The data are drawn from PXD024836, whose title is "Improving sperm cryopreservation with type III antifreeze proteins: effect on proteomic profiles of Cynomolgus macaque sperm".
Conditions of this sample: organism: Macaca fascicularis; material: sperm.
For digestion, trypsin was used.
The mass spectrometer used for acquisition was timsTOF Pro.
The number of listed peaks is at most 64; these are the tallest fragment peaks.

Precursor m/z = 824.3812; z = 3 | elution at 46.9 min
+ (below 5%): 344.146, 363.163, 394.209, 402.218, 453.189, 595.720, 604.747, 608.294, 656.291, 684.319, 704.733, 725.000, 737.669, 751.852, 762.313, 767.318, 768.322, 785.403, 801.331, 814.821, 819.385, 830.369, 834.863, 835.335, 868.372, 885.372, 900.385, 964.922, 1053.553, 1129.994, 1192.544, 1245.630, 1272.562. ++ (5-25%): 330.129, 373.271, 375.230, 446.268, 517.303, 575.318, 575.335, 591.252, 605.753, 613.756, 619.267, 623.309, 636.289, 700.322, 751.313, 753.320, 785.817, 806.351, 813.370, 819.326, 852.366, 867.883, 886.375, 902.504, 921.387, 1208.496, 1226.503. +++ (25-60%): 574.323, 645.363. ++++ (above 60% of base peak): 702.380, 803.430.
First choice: YGTSNLDTSEGTLDDVTGAGAASLR, probability 99%
Explained intensity: 63%
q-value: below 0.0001
Order taken from the database: Y1-L6, S9-T12, L13-D15, S23-R25
Fragment ions: 375.230 = y3, 446.268 = y4, 517.303 = y5, 574.323 = y6, 645.363 = y7, 702.380 = y8, 803.430 = y9, 402.218 = y9++, 902.504 = y10, 1245.630 = y13, 623.309 = y13++, 636.289 = b6, 751.313 = b7, 852.366 = b8, 1226.503 = b12, 619.267 = b6-NH3, 835.335 = b8-NH3, 921.387 = b9-H2O, 1208.496 = b12-H2O, 608.294 = a6